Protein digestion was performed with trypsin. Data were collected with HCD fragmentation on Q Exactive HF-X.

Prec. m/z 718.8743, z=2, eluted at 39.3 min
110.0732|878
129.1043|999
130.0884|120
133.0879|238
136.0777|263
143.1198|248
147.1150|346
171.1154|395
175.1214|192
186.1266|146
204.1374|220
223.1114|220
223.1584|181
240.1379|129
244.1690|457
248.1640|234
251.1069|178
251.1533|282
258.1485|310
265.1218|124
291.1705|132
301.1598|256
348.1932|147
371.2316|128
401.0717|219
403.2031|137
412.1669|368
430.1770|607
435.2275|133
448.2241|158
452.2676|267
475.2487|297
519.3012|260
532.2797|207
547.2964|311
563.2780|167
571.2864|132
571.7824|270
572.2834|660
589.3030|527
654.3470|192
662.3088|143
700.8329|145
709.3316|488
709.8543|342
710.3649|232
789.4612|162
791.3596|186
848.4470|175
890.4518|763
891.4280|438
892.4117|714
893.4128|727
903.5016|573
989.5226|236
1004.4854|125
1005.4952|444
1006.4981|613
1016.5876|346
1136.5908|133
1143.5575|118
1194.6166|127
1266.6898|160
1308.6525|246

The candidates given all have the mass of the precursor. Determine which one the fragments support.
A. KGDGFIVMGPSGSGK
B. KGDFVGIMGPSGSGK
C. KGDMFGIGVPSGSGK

The peptide is KGDFVGIMGPSGSGK (B).

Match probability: 0.99
Peak labels: 147.1150: y1+, 204.1374: y2+, 291.1705: y3+, 348.1932: y4+, 435.2275: y5+, 532.2797: y6+, 589.3030: y7+, 890.4518: y10+, 989.5226: y11+, 1136.5908: y12+, 1308.6525: y14+, 186.1266: b2+, 448.2241: b4+, 547.2964: b5+, 848.4470: b8+, 129.1043: y1-H2O+, 130.0884: y1-NH3+, 571.2864: y7-H2O+, 519.3012: a5+, 710.3649: precursor-NH3++